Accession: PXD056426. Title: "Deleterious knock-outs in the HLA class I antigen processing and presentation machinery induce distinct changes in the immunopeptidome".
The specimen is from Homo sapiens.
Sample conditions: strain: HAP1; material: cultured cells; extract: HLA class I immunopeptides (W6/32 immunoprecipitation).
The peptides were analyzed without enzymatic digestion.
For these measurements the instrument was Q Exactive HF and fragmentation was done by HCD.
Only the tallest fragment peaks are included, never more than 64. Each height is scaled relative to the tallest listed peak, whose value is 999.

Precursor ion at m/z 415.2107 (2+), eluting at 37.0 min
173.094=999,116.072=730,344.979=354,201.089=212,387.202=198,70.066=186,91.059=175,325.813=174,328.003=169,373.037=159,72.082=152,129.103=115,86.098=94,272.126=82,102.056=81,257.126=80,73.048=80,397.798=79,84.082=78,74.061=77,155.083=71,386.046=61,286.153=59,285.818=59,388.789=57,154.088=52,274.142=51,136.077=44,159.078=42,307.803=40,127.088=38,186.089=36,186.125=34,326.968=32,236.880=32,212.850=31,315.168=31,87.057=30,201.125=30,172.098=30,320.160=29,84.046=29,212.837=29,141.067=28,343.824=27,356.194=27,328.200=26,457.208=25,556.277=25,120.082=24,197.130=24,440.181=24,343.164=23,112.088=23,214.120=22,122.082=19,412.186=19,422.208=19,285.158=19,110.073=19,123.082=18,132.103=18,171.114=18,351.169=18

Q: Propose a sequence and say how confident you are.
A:
1. AEAANVTGP 99%

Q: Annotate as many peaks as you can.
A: 173.094 [y2] | 116.072 [y1] | 201.089 [b2] | 70.066 [imm. P] | 72.082 [imm. V] | 272.126 [b3] | 102.056 [imm. E] | 257.126 [internal-AAN] | 74.061 [imm. T] | 155.083 [y2-H2O] | 274.142 [y3] | 159.078 [internal-TG] | 186.089 [internal-AN] | 186.125 [internal-NV-CO] | 315.168 [a4] | 87.057 [imm. N] | 201.125 [internal-VT] | 84.046 [imm. E-H2O] | 141.067 [internal-TG-H2O] | 356.194 [internal-AANV] | 457.208 [b5] | 556.277 [b6] | 440.181 [b5-NH3] | 343.164 [b4] | 214.120 [internal-NV] | 285.158 [internal-ANV]

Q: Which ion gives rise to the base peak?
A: m/z 173.094 = y2; the last 2 residues (GP), charge 1+.